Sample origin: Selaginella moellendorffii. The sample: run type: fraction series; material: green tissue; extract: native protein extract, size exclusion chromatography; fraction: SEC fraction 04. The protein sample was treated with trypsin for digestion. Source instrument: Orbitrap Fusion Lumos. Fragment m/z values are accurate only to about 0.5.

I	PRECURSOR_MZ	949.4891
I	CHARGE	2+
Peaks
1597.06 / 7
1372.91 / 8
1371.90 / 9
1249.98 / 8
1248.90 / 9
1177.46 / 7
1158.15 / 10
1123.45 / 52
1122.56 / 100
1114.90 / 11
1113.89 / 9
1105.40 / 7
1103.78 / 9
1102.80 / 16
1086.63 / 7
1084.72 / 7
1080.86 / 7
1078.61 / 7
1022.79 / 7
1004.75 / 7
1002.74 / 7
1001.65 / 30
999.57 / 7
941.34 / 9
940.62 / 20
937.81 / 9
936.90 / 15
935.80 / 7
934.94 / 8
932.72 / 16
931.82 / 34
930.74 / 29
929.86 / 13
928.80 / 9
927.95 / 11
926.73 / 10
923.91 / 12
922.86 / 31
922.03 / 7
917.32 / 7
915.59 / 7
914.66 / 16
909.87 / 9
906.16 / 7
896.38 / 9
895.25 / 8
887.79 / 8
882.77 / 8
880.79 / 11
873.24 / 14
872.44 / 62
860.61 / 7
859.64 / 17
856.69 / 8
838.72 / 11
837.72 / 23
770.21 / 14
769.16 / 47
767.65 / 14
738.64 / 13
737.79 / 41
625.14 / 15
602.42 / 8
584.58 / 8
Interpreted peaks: 859.64 -> y7, 930.74 -> y8 +A, 1001.65 -> y9 +A, 1114.90 -> y10 +L, 584.58 -> y11-H2O 2+, 767.65 -> b8-NH3, 880.79 -> b9-NH3, 1022.79 -> b11-NH3, 1078.61 -> b12-H2O, 860.61 -> y7 isotope, 1002.74 -> y9 isotope
Best hit: QSGVLNNALAAGQEQLER
Certainty: weak
Measured neutral mass: 1896.964 Da